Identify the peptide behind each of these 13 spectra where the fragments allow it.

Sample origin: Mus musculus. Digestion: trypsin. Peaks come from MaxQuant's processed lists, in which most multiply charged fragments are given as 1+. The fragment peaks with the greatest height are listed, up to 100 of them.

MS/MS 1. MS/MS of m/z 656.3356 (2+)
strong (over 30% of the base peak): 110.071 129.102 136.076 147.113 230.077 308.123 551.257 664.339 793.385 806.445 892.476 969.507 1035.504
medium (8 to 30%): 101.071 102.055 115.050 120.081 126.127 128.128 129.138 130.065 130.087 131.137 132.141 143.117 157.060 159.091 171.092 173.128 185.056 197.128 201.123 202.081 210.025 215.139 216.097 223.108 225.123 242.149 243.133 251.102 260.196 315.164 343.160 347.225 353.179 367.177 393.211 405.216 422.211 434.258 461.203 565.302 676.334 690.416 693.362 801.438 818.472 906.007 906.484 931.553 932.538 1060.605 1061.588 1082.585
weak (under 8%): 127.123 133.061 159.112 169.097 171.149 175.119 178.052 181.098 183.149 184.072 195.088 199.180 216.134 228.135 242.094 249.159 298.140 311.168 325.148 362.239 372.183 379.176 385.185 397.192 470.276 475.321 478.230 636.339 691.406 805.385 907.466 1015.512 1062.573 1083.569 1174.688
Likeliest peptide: NN(deam)LYLQMSSLK [more likely than not] or N(deam)NLYLQMSSLK [less likely]
Peak assignments (best match): 101.071 immonium Q; 129.102 y1-H2O; 130.087 y1-NH3; 136.076 immonium Y; 147.113 y1; 202.081 a2; 230.077 b2; 260.196 y2; 315.164 a3; 325.148 b3-H2O; 343.160 b3; 347.225 y3; 434.258 y4; 565.302 y5; 676.334 y6-NH3; 693.362 y6; 806.445 y7; 969.507 y8; 1082.585 y9

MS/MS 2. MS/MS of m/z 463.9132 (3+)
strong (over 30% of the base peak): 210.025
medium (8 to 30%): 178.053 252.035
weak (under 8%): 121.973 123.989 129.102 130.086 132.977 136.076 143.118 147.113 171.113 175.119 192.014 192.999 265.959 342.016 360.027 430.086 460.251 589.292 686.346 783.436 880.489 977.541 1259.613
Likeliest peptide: LQTC(cam)C(pam)DKPLLK [less likely]
Peak assignments: 129.102 y1-H2O; 130.086 y1-NH3; 147.113 y1; 1259.613 y10-NH3

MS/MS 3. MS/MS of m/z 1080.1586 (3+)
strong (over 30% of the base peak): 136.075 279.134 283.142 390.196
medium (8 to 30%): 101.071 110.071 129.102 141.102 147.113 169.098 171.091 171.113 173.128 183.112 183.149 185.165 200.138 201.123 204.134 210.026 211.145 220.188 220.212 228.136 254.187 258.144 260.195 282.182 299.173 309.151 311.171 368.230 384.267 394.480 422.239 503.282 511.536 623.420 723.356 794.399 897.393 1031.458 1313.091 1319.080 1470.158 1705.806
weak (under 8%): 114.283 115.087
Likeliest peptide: PILSDSSC(cam)KSAYPGQITSNMFC(cam)AGYLEGGK [about even]
Peak assignments: 101.071 immonium Q; 129.102 y1-H2O; 136.075 immonium Y; 147.113 y1; 183.149 a2; 204.134 y2; 211.145 b2; 283.142 int PGQ; 390.196 y4; 503.282 y5; 723.356 y7; 794.399 y8

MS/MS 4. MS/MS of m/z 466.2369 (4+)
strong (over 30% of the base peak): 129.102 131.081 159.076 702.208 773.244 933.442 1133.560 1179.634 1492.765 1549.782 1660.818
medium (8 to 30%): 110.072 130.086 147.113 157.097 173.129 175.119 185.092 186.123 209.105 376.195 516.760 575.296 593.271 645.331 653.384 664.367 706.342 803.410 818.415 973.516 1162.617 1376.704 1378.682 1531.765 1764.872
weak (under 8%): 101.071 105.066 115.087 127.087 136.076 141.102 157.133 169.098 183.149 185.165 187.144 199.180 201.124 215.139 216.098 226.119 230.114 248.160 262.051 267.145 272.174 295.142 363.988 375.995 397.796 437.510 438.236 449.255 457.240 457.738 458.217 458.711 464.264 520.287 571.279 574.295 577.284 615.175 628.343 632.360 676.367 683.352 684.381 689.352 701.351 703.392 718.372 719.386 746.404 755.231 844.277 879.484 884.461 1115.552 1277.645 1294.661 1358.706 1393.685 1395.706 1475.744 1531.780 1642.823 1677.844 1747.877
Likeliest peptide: PSQGPTDGSRPEPQRPR [almost certain]
Peak assignments: 101.071 immonium Q; 157.097 a2; 175.119 y1; 185.092 b2; 272.174 y2; 295.142 b3-H2O; 653.384 y5; 689.352 y12-H2O++; 879.484 y7; 1162.617 y10-NH3; 1179.634 y10; 1277.645 y11-NH3; 1294.661 y11; 1378.682 y12-NH3; 1395.706 y12; 1475.744 y13-NH3; 1492.765 y13; 1531.780 y14-H2O; 1549.782 y14; 1660.818 y15-NH3; 1677.844 y15; 1764.872 y16

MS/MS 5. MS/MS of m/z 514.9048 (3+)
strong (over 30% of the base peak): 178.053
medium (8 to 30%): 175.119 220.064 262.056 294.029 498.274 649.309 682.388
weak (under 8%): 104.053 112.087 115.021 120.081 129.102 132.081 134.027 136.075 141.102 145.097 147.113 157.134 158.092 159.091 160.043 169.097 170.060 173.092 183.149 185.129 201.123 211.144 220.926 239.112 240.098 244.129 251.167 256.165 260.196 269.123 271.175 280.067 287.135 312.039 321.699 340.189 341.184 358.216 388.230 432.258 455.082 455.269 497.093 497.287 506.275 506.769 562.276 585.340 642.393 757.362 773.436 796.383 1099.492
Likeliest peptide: WEKTDSFSC(pam)NVR [more likely than not]
Peak assignments: 112.087 immonium R-NH3; 120.081 immonium F; 158.092 y1-NH3; 159.091 immonium W; 175.119 y1; 388.230 y3; 562.276 y4; 649.309 y5; 796.383 y6; 1099.492 y9

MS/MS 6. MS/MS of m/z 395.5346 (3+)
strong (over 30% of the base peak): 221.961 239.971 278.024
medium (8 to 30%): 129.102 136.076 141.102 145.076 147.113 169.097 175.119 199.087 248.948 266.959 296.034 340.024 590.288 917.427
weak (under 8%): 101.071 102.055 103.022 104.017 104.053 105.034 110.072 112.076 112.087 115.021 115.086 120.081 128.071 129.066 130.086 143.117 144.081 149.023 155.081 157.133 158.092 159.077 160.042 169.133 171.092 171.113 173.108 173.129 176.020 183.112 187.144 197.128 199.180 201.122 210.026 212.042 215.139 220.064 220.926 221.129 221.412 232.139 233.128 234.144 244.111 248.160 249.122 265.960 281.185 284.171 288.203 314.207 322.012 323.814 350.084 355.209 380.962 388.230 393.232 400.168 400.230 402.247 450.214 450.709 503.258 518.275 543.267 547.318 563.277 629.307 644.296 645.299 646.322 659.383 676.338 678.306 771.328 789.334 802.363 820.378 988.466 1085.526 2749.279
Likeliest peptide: VPAPC(pam)QYAHK [highly likely]
Peak assignments: 101.071 immonium Q; 110.072 immonium H; 129.102 y1-H2O; 130.086 y1-NH3; 136.076 immonium Y; 147.113 y1; 169.133 a2; 197.128 b2; 284.171 y2; 355.209 y3; 450.709 y7-NH3++; 518.275 y4; 543.267 y9++; 629.307 y5-NH3; 646.322 y5; 820.378 y6; 917.427 y7; 988.466 y8; 1085.526 y9

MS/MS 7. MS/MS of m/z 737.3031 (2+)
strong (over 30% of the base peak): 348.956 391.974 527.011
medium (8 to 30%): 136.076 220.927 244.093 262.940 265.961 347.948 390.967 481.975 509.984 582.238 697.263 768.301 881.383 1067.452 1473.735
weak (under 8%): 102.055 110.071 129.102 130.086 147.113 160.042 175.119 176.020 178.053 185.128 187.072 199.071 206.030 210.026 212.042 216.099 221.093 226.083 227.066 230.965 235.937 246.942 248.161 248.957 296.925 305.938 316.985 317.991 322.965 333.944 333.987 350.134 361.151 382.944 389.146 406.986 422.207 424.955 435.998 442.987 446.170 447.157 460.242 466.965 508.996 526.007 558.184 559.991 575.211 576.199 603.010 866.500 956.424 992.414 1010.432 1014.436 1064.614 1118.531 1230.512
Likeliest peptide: ENYGELADC(cam)C(pam)TK [highly likely]
Peak assignments: 102.055 a1; 129.102 y1-H2O; 130.086 y1-NH3; 136.076 immonium Y; 147.113 y1; 216.099 a2; 226.083 b2-H2O; 227.066 b2-NH3; 244.093 b2; 248.161 y2; 350.134 int YGE; 389.146 b3-H2O; 422.207 y3; 446.170 b4-H2O; 575.211 b5-H2O; 576.199 b5-NH3; 582.238 y4; 697.263 y5; 768.301 y6; 881.383 y7; 992.414 y8-H2O; 1010.432 y8; 1067.452 y9; 1230.512 y10

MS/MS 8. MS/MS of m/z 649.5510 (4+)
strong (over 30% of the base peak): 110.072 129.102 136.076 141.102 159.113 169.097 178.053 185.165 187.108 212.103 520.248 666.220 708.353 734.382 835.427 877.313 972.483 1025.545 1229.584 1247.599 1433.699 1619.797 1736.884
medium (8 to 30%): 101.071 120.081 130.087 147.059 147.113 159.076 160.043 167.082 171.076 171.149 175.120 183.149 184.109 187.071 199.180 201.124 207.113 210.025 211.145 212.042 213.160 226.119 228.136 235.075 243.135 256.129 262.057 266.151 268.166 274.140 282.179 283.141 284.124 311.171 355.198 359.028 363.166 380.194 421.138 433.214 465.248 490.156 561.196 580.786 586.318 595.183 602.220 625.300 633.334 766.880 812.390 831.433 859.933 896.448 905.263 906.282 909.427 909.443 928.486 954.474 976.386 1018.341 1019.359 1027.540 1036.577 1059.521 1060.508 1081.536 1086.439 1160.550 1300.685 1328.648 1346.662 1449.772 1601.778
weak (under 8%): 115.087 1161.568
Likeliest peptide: M(ox)SGEC(pam)APNVSVSVSTSHTTISGGGSR [highly likely]
Peak assignments: 110.072 immonium H; 141.102 int AP-CO; 159.076 int GE-CO; 159.113 int VS-CO; 169.097 int AP; 171.076 b2-CH4SO; 175.120 y1; 184.109 int PN-CO; 187.071 int GE; 187.108 int VS; 201.124 int IS; 212.103 int PN; 235.075 b2; 256.129 int SVS-H2O; 274.140 int SVS; 283.141 int APN; 311.171 int PNV; 421.138 b4; 433.214 y5; 520.248 y6; 580.786 y12++; 595.183 b5; 602.220 b6-CH4SO; 633.334 y7; 666.220 b6; 708.353 y15-H2O++; 734.382 y8; 766.880 y16++; 835.427 y9; 859.933 y18++; 877.313 b8; 954.474 y10-H2O; 972.483 y10; 976.386 b9; 1059.521 y11; 1160.550 y12; 1229.584 y13-H2O; 1247.599 y13; 1328.648 y14-H2O; 1346.662 y14; 1433.699 y15; 1601.778 y17-H2O; 1619.797 y17

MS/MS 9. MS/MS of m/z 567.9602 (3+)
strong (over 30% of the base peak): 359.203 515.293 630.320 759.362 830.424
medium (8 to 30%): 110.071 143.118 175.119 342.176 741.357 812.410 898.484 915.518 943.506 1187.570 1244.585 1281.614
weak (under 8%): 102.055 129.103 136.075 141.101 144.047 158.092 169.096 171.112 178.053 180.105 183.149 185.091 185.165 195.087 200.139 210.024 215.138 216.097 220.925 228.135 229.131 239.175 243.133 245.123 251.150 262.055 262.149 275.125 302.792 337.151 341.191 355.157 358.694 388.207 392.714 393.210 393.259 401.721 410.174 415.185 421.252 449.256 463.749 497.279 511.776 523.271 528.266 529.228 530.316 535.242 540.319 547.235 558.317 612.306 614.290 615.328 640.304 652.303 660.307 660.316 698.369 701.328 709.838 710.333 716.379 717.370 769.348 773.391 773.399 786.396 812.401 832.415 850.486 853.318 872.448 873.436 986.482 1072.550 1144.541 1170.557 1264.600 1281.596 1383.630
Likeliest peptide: GLIHHGTNLEDGVPSR [more likely than not]
Peak assignments: 102.055 immonium E; 110.071 immonium H; 143.118 a2; 158.092 y1-NH3; 171.112 b2; 175.119 y1; 180.105 y3++; 185.091 int PS; 195.087 int HG; 200.139 int NL-CO; 215.138 int LE-CO; 216.097 int TN; 228.135 int NL; 243.133 int LE; 245.123 y2-NH3; 251.150 int IH; 262.149 y2; 275.125 int HH; 341.191 y3-H2O; 342.176 y3-NH3; 358.694 b7++; 359.203 y3; 388.207 int IHH; 393.259 a4; 410.174 int HGTN; 421.252 b4; 463.749 b9-NH3++; 497.279 y5-H2O; 515.293 y5; 528.266 b10-NH3++; 530.316 a5; 558.317 b5; 612.306 y6-H2O; 614.290 b12-NH3++; 615.328 b6; 630.320 y6; 698.369 b7-H2O; 701.328 y13-NH3++; 709.838 y13++; 710.333 y13++ isotope; 716.379 b7; 741.357 y7-H2O; 759.362 y7; 812.410 b8-H2O; 830.424 b8; 872.448 y8; 915.518 a9; 943.506 b9; 986.482 y9; 1072.550 b10; 1144.541 y11; 1170.557 b11-NH3; 1187.570 b11; 1244.585 b12; 1264.600 y12-NH3; 1281.614 y12

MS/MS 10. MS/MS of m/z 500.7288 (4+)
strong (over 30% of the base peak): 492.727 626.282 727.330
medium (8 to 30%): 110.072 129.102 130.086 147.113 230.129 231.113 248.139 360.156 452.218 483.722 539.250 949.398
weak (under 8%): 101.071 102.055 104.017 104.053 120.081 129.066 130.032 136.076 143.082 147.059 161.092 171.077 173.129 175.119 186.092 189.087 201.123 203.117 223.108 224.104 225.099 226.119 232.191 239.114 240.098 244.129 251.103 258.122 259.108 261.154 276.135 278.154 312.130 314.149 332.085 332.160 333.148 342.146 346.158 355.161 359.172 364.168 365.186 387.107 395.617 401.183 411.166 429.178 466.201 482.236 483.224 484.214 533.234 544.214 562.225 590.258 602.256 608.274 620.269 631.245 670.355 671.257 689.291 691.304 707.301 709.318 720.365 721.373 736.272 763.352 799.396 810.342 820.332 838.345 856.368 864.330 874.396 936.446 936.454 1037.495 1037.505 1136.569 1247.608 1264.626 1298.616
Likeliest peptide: HSSYSC(pam)QVTHEGHTVEK [highly likely]
Peak assignments: 101.071 immonium Q; 102.055 immonium E; 110.072 immonium H; 129.102 y1-H2O; 130.086 y1-NH3; 136.076 immonium Y; 147.113 y1; 225.099 b2; 230.129 y4-NH3++; 312.130 b3; 544.214 b5-H2O; 562.225 b5; 670.355 y6; 736.272 b6; 763.352 y13++; 799.396 y7; 864.330 b7; 936.454 y8; 1037.505 y9; 1136.569 y10; 1247.608 y11-NH3; 1264.626 y11

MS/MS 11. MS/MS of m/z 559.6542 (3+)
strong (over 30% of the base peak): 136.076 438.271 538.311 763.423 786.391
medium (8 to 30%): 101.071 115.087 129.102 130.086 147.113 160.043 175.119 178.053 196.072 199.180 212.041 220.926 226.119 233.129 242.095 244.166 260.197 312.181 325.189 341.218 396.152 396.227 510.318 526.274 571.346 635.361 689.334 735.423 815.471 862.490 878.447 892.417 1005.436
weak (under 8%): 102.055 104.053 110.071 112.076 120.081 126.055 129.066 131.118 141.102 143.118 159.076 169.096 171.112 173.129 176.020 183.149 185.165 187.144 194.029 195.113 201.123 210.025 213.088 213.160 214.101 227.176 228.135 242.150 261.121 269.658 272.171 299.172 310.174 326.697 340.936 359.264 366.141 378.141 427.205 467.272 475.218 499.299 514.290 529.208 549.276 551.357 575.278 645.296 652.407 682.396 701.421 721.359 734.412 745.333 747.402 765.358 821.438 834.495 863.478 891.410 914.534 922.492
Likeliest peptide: (fo)-GRPKAPQVYTIPPPK [about even] or GRPK(fo)APQVYTIPPPK [about even]
Peak assignments (best match): 101.071 immonium Q; 129.102 y1-H2O; 130.086 y1-NH3; 136.076 immonium Y; 147.113 y1; 171.112 y3++; 244.166 y2; 269.658 b5++; 325.189 int PQV; 341.218 y3; 396.227 int APQV; 438.271 y4; 467.272 b4; 510.318 a5; 538.311 b5; 551.357 y5; 635.361 b6; 652.407 y6; 735.423 a7; 763.423 b7; 815.471 y7; 834.495 a8; 862.490 b8; 914.534 y8

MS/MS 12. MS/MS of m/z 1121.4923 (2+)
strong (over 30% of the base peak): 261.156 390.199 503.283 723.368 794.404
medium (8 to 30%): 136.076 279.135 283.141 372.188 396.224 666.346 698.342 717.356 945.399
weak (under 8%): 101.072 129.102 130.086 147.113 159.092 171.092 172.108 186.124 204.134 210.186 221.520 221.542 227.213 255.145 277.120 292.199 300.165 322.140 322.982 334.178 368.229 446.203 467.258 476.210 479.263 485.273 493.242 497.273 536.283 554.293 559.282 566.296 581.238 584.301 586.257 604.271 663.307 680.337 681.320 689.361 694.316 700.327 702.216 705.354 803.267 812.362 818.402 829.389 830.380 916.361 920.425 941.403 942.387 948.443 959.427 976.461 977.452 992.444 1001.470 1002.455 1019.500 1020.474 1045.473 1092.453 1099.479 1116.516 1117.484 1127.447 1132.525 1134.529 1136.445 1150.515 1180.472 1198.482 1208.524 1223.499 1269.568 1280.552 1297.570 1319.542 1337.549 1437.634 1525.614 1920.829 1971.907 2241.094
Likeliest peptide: SAYPGQITSNMFC(triox)AGYLEGGK [highly likely]
Peak assignments: 101.072 immonium Q; 129.102 y1-H2O; 130.086 y1-NH3; 136.076 immonium Y; 147.113 y1; 186.124 y2-H2O; 204.134 y2; 261.156 y3; 283.141 int PGQ; 322.140 b3; 334.178 int GYL; 372.188 y4-H2O; 390.199 y4; 396.224 int PGQI; 446.203 int YPGQ; 476.210 b5; 485.273 y5-H2O; 497.273 int PGQIT; 503.283 y5; 584.301 int PGQITS; 586.257 b6-H2O; 604.271 b6; 666.346 y6; 689.361 a7; 700.327 b7-NH3; 705.354 y7-H2O; 717.356 b7; 723.368 y7; 794.404 y8; 818.402 b8; 945.399 y9; 1001.470 b10-H2O; 1002.455 b10-NH3; 1092.453 y10; 1150.515 b11; 1223.499 y11; 1280.552 b12-NH3; 1319.542 y12-H2O; 1337.549 y12; 1525.614 y14; 1920.829 y18

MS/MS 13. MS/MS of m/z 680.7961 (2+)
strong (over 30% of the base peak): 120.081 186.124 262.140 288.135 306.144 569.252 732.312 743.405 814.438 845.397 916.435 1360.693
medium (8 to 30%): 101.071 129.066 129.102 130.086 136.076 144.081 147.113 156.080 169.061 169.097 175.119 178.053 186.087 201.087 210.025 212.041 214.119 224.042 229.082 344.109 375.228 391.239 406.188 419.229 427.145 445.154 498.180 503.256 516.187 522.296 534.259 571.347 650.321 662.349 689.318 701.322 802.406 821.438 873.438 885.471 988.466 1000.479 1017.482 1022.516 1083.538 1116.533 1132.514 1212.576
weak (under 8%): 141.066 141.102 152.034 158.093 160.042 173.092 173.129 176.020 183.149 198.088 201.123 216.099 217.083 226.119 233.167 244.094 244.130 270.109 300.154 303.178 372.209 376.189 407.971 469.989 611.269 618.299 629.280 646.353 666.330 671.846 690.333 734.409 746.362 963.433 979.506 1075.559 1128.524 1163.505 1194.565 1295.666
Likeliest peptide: (fo)-AEDTAIYYC(cam)AR [highly likely]
Peak assignments: 136.076 immonium Y; 158.093 y1-NH3; 175.119 y1; 201.087 a2; 229.082 b2; 344.109 b3; 406.188 y3; 427.145 b4-H2O; 445.154 b4; 498.180 b5-H2O; 516.187 b5; 569.252 y4; 611.269 b6-H2O; 629.280 b6; 732.312 y5; 845.397 y6; 916.435 y7; 1017.482 y8; 1132.514 y9